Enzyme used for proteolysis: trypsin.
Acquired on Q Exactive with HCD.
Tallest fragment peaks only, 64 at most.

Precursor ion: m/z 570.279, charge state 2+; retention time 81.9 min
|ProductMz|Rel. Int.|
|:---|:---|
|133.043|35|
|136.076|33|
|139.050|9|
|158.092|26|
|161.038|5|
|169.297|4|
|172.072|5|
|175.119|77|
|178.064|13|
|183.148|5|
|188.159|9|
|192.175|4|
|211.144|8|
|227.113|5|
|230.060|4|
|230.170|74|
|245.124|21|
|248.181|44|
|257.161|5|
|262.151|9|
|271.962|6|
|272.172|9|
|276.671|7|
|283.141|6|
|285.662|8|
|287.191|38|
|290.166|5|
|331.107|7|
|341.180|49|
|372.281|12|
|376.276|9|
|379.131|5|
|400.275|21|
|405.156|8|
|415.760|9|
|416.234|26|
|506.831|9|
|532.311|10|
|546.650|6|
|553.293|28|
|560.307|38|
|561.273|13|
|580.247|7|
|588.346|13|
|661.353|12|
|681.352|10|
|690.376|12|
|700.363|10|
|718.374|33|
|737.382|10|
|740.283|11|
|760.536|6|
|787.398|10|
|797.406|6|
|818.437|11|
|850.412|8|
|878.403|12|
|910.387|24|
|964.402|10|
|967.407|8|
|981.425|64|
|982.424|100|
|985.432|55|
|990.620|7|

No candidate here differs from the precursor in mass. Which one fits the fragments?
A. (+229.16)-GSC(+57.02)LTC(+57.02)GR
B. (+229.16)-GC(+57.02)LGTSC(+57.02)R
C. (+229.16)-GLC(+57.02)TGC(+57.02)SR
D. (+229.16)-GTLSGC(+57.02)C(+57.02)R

Option C: (+229.16)-GLC(+57.02)TGC(+57.02)SR. Matched b and y ions stand at 2 for A, 5 for B, 10 for C and 3 for D.

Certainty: 0.99
Peak annotations: y1+ 175.12 | whole tag 230.17 | b3+ 560.31 | b1+ 287.19 | immonium C(cam) 133.04 | b5+ 718.37 | y1-NH3+ 158.09 | b2+ 400.28 | y2-NH3+ 245.12 | parent-H2O++ 561.27 | a5+ 690.38 | a2+ 372.28 | b6+ 878.40 | b4+ 661.35 | y6+ 740.28 | a3+ 532.31 | b5-H2O+ 700.36 | y2+ 262.15 | y3-NH3+ 405.16 | a6+ 850.41 | y5+ 580.25